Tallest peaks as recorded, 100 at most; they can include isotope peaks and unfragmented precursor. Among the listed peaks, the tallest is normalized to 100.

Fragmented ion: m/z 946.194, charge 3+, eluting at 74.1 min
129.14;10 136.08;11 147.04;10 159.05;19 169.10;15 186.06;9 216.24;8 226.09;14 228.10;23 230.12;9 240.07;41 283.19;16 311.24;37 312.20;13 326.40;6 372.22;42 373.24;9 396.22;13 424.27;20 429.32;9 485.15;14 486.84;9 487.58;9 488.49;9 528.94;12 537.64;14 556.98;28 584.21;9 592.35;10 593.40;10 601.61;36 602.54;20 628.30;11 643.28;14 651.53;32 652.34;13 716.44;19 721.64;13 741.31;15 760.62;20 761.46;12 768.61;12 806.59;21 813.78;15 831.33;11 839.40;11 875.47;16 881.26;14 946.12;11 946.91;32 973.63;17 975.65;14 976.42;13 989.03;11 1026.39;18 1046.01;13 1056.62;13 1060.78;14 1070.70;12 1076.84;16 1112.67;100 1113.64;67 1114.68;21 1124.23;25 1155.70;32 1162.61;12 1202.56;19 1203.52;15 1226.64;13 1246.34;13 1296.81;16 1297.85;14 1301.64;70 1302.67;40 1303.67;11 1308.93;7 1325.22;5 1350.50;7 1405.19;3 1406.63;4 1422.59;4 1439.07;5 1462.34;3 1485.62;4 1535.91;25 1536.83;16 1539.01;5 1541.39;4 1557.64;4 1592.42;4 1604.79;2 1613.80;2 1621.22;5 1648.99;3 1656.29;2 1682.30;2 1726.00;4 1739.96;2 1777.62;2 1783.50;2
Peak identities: 1112.67 (y11), 1301.64 (b13), 1113.64 (y11 isotope), 372.22 (y3), 1302.67 (b13 isotope), 601.61 (b12²⁺), 651.53 (b13²⁺), 556.98 (y11²⁺), 1535.91 (y16), 228.10 (b2), 806.59 (b17²⁺), 760.62 (b7), 1202.56 (b12), 973.63 (b10), 1296.81 (y13), 1536.83 (y16 isotope), 1203.52 (b12 isotope), 643.28 (y6 or b6-H2O), 1297.85 (y13 isotope), 485.15 (y4), 1056.62 (b11-H2O), 768.61 (y16²⁺), 761.46 (b7 isotope), 831.33 (b8), 129.14 (y1-H2O), 147.04 (y1), 487.58 (b10²⁺), 429.32 (y8²⁺), 373.24 (y3 isotope), 1439.07 (y15)
Candidates:
1. VQAQPHVAAATQVPAAALPSALTSALPQK (prob. 99%)
PTMs: none; Chemical formula: C126H210N36O38; Theoretical neutral mass: 2835.5607 Da; Share of listed intensity explained: 47%; Cleavages seen: 14 of 28; Source protein: Myocardin-related transcription factor B (Mrtfb, P59759); Position in protein: 738-766; Species: Mus musculus; Neutral mass: 2835.560 Da; Residues the ladder does not order: V1-Q2, A3-V7, T11-Q12, P19-A21, L22-A25, P27-Q28

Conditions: The sample originates from Mus musculus. Conditions of this sample: strain: Swiss; material: brain synaptic membrane fraction; time: postnatal day 15. Digested with trypsin. Spectra were acquired by HCD fragmentation; the instrument was Orbitrap Fusion. Fragments were measured at unit resolution, so match them within 0.5 m/z.